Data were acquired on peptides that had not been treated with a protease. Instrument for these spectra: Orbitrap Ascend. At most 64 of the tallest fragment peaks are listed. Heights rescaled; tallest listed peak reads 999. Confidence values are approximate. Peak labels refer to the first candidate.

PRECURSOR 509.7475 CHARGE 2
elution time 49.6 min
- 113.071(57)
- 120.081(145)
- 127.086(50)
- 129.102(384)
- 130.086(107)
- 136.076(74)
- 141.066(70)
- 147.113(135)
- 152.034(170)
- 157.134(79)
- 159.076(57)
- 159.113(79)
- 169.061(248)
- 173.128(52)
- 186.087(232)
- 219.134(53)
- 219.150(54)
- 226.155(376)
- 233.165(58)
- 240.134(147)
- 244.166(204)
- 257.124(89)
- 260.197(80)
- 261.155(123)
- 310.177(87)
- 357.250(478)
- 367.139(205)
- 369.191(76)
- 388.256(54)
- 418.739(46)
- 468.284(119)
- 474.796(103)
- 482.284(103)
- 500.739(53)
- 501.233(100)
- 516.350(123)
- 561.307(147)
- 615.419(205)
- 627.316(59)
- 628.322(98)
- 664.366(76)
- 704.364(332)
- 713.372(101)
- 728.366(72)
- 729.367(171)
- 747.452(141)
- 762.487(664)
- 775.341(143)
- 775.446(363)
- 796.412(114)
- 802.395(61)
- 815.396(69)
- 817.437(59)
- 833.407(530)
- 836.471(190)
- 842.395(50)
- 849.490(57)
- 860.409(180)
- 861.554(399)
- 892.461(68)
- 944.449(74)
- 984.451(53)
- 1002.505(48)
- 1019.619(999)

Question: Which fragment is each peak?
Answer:
* 833.407 = y7+
* 357.250 = y3+
* 704.364 = y6+
* 169.061 = b2-NH3+
* 186.087 = b2+
* 468.284 = y4-H2O+
* 501.233 = precursor-NH3++
* 260.197 = y2+
* 815.396 = y7-H2O+
* 500.739 = precursor-H2O++

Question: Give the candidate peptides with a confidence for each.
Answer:
1) GQESMEPKL (99%)
Probably co-isolated: ASVFVKLQK (2+), giving y1+ 147.113, b2+ 159.076, y3+ 388.256, y4+ 516.350, y5+ 615.419, y6+ 762.487, y7+ 861.554